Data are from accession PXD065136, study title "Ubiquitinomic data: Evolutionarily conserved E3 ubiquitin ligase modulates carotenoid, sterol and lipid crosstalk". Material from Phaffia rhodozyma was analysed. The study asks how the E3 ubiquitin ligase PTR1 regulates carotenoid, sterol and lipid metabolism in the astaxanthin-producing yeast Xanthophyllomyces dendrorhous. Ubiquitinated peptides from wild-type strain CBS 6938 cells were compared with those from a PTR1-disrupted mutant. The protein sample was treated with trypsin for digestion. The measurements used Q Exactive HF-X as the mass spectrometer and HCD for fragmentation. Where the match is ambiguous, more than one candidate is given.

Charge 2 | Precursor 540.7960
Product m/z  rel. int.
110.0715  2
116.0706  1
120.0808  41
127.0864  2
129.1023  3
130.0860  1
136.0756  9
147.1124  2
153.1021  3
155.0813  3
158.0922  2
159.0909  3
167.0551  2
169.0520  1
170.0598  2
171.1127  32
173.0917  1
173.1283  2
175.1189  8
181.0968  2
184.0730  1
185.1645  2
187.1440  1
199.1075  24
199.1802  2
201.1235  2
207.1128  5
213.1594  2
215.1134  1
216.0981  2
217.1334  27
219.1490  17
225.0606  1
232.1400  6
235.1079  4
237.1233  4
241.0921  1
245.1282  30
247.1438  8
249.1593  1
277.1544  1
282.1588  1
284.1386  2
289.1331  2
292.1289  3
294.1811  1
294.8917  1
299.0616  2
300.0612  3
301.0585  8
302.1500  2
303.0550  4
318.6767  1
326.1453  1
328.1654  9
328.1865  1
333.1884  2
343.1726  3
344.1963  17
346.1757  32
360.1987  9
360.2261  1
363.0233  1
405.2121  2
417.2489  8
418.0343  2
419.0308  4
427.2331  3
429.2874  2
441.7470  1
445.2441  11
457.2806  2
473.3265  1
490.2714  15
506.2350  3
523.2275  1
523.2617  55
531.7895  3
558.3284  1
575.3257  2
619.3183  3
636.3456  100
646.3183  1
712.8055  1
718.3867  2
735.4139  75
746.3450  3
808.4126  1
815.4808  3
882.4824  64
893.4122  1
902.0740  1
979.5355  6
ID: TPFVIYQGR - 99%
Modifications: none | Elemental formula: C51H77N13O13 | Theoretical neutral mass: 1079.5764 Da | Precursor mass error: +1.0 ppm | Bond coverage: 8 of 8 | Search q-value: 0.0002 | Protein: Aryl-alcohol dehydrogenase (A0A0F7SNS6) | Taxon: Phaffia rhodozyma
Ions assigned: 175.1189 = y1 +R; 232.1400 = y2 +G; 360.1987 = y3 +Q; 523.2617 = y4 +Y; 636.3456 = y5 +I; 318.6767 = y5 2+; 735.4139 = y6 +V; 882.4824 = y7 +F; 441.7470 = y7 2+; 979.5355 = y8 +P; 490.2714 = y8 2+; 199.1075 = b2 +TP; 346.1757 = b3 +F; 445.2441 = b4 +V; 558.3284 = b5 +I; 158.0922 = y1-NH3; 215.1134 = y2-NH3; 343.1726 = y3-NH3; 506.2350 = y4-NH3; 619.3183 = y5-NH3; 718.3867 = y6-NH3; 181.0968 = b2-H2O; 328.1654 = b3-H2O; 427.2331 = b4-H2O; 171.1127 = a2; 417.2489 = a4; 531.7895 = prec-H2O 2+; 185.1645 = int. VI-CO; 213.1594 = int. VI; 217.1334 = int. PF-CO; 219.1490 = int. FV-CO; 245.1282 = int. PF; 247.1438 = int. FV; 249.1593 = int. IY-CO; 277.1544 = int. IY; 292.1289 = int. YQ; 344.1963 = int. PFV; 360.2261 = int. FVI; 405.2121 = int. IYQ; 457.2806 = int. PFVI; 120.0808 = immonium F; 136.0756 = immonium Y